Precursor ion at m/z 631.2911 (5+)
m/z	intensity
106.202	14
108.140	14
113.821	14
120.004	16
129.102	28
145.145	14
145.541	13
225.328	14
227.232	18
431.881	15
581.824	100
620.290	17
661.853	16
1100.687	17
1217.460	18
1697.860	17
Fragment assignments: -
Putative peptide: none found
Observed mass: 3151.419 Da

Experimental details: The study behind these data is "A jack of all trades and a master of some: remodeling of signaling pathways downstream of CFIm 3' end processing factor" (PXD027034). Sampled organism(s): Homo sapiens. Sample details: material: cultured cells (cell line). Instrument = Q Exactive HF.